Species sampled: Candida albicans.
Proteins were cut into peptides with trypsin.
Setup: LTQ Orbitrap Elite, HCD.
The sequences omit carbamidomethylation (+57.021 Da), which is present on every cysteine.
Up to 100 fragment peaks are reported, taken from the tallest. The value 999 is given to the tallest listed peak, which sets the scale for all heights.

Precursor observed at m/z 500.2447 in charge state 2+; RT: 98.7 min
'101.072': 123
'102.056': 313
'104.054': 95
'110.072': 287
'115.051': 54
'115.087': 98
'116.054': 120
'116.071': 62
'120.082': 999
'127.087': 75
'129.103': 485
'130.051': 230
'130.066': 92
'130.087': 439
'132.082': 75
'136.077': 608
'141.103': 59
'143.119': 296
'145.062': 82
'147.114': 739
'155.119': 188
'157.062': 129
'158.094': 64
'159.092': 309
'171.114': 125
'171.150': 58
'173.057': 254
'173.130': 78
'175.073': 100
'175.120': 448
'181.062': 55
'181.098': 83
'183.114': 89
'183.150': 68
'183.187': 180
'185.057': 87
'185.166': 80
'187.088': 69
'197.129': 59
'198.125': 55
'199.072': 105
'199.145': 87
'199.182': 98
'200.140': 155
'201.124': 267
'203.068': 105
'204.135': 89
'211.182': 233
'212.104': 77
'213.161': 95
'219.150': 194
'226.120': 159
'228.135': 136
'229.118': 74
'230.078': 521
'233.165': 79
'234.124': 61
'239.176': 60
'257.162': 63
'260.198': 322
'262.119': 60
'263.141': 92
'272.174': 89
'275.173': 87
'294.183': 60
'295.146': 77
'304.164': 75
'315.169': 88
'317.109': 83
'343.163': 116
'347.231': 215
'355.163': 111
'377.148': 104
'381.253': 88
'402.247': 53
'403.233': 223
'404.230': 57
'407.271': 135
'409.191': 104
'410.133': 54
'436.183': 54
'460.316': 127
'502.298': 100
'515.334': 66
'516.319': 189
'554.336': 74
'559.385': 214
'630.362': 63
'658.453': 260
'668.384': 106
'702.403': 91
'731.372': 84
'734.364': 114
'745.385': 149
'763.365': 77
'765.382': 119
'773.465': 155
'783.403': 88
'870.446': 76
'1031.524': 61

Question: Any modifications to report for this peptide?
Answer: Yes, it has acetylation on the N-terminus.

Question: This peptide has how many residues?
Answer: 8 residues in total.

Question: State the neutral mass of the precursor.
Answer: 998.475 Da = 2 × (m/z − 1.00728).

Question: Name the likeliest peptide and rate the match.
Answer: [Acetyl]-SSDNFFIK 99%

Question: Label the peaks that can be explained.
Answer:
102.056 a1
120.082 F immonium
129.103 y1-H2O
130.051 b1
130.087 y1-NH3
147.114 y1
199.072 b2-H2O
260.198 y2
317.109 internal SDN
377.148 internal DNF
407.271 y3
409.191 internal NFF
554.336 y4
668.384 y5
765.382 y6-H2O
783.403 y6
870.446 y7

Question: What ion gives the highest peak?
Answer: For m/z 120.082, the assignment is F immonium: the immonium ion of phenylalanine.

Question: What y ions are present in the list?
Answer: y1, y2, y3, y4, y5, y6 and y7.

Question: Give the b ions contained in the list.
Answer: b1.